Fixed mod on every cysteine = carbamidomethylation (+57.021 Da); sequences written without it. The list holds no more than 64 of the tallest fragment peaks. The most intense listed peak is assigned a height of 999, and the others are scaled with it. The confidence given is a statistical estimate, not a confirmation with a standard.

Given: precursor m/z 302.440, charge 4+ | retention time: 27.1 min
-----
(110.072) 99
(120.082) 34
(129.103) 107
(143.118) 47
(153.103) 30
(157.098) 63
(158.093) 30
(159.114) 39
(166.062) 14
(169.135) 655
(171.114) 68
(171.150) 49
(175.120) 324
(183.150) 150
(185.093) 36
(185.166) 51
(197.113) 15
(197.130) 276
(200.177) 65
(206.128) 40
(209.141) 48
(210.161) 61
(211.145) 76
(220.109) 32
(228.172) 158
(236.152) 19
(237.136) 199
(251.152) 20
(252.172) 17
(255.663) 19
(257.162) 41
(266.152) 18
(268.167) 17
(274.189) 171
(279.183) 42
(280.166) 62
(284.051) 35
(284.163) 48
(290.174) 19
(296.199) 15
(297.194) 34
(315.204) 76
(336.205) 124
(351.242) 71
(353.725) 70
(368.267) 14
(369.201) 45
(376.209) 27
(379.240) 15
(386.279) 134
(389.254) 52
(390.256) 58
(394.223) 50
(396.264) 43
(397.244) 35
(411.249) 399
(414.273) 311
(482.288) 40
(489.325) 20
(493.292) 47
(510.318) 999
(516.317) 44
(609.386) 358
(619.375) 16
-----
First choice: KVSVSPVVHVR (99%)
Molecular formula: C54H95N17O14 | Explained intensity: 80% | Bonds covered: 9 of 10 | From protein: Heterogeneous nuclear ribonucleoprotein L-like (HNRNPLL, Q8WVV9) | Position in protein: 71-81 | Protein's organism: Homo sapiens | Measured neutral mass: 1205.731 Da
Fragment ions: 175.120 is y1 | 274.189 is y2 | 411.249 is y3 | 206.128 is y3++ | 510.318 is y4 | 255.663 is y4++ | 609.386 is y5 | 353.725 is y6++ | 236.152 is y6+++ | 397.244 is y7++ | 228.172 is b2 | 315.204 is b3 | 414.273 is b4 | 158.093 is y1-NH3 | 257.162 is y2-NH3 | 394.223 is y3-NH3 | 493.292 is y4-NH3 | 210.161 is b2-H2O | 211.145 is b2-NH3 | 297.194 is b3-H2O | 396.264 is b4-H2O | 200.177 is a2 | 386.279 is a4 | 157.098 is int. SP-CO | 169.135 is int. PV-CO | 185.093 is int. SP | 197.130 is int. PV | 209.141 is int. VH-CO | 237.136 is int. VH | 266.152 is int. VSP-H2O | 284.163 is int. VSP | 296.199 is int. PVV | 336.205 is int. VVH | 110.072 is immonium H

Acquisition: The biological source of the sample is Homo sapiens. Precursor fragmentation: HCD.